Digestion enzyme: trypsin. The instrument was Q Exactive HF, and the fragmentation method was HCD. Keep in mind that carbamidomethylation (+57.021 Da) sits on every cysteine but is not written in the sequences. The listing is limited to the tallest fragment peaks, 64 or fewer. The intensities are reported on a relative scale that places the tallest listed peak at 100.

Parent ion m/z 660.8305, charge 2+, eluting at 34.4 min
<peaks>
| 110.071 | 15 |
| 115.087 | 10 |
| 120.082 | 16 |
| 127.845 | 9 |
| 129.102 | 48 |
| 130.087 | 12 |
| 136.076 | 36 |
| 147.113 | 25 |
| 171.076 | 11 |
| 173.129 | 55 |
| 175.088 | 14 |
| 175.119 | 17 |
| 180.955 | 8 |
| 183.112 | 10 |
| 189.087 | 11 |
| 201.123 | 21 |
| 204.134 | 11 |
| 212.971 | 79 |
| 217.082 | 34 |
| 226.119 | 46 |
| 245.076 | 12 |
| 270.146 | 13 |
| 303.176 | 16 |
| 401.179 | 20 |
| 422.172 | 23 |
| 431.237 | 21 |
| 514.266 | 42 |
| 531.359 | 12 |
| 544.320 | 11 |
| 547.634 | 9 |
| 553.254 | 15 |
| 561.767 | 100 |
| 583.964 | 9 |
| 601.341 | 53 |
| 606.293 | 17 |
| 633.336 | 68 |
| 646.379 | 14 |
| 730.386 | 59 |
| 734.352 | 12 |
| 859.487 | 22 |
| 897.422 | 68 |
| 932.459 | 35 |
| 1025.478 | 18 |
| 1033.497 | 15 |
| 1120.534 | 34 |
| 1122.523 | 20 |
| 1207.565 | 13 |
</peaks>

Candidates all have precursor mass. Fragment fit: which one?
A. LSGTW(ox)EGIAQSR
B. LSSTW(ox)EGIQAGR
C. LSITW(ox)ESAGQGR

Option B.

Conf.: fairly confident, 90%
Ion assignments: 173.129: a2+; 175.119: y1+; 183.112: b2-H2O+; 201.123: b2+; 270.146: b3-H2O+; 303.176: y3+; 431.237: y4+; 544.320: y5+; 601.341: y6+; 730.386: y7+; 932.459: y8+; 1033.497: y9+; 1120.534: y10+; 1207.565: y11+